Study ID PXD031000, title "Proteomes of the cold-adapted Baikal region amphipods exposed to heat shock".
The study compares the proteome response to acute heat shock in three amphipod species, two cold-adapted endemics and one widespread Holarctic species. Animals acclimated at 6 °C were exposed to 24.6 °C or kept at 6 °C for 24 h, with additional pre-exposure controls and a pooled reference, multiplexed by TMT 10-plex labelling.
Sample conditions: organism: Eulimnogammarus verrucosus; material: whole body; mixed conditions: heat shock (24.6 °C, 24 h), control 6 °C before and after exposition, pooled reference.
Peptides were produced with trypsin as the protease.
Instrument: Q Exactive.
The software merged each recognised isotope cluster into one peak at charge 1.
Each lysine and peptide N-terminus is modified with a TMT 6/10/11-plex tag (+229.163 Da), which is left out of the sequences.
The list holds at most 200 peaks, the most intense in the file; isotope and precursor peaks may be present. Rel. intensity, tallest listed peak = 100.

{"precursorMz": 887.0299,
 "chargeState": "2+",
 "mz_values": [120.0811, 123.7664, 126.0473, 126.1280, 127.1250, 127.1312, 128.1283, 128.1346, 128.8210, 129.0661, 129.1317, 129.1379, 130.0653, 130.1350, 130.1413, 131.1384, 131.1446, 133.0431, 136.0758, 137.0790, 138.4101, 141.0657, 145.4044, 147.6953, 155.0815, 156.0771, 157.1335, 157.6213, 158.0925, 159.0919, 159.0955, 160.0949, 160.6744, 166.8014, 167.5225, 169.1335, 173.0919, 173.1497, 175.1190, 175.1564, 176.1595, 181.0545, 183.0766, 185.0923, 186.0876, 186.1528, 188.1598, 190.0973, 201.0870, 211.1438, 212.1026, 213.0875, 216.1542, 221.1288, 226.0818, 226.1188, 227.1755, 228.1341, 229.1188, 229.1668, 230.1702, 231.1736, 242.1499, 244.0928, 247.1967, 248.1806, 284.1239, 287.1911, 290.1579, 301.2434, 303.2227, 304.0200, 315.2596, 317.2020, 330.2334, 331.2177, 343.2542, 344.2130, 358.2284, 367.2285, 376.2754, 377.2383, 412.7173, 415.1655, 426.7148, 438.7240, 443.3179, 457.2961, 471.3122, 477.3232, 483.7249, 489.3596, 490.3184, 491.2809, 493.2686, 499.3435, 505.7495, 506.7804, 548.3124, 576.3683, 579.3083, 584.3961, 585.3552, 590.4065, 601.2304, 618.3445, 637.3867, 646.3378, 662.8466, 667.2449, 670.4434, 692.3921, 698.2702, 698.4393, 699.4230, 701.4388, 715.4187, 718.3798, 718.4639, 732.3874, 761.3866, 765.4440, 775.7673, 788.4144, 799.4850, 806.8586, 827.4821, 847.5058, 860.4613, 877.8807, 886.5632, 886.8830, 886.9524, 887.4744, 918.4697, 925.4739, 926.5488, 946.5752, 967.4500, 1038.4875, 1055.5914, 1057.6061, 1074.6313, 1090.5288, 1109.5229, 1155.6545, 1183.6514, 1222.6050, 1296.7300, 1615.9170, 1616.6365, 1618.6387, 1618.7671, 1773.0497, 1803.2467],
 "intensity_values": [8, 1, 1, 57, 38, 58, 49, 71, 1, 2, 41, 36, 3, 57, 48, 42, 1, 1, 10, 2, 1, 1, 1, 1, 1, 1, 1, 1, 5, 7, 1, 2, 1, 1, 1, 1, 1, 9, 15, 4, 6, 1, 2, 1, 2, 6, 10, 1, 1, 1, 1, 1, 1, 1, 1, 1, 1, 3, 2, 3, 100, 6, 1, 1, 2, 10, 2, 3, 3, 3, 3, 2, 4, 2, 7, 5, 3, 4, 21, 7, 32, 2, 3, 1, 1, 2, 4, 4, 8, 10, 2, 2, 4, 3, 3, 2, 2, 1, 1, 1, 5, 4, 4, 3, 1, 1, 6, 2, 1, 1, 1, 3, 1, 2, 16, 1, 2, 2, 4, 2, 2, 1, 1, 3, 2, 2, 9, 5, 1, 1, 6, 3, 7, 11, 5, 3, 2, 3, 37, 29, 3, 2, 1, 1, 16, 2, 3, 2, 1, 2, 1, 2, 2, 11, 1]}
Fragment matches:
126.1280: tag reporter
127.1250: tag reporter
127.1312: tag reporter
128.1283: tag reporter
128.1346: tag reporter
129.1317: tag reporter
129.1379: tag reporter
130.1350: tag reporter
130.1413: tag reporter
131.1384: tag reporter
131.1446: tag reporter
230.1702: tag ion
231.1736: tag ion M+1
330.2334: a(1)
358.2284: b(1)
376.2754: y(1)
443.3179: a(2)
471.3122: b(2)
477.3232: y(2)
584.3961: b(3)
590.4065: y(3)
699.4230: b(4)
701.4388: y(4)-NH3
718.4639: y(4)
799.4850: a(5)
827.4821: b(5)
847.5058: y(5)
926.5488: b(6)
946.5752: y(6)
1055.5914: b(7)
1057.6061: y(7)-NH3
1074.6313: y(7)
1155.6545: a(8)
1183.6514: b(8)
1296.7300: b(9)
1773.0497: p
Sequence: QLLDQVEQITK (very strong, 99%)
Modifications: only the fixed ones
Molecular formula: C73[13C]8H139N17[15N]2O24
Calculated mass: 1772.0449 Da
Matched intensity: 66%
Bond coverage: 10 of 10
Order not shown by the fragments: none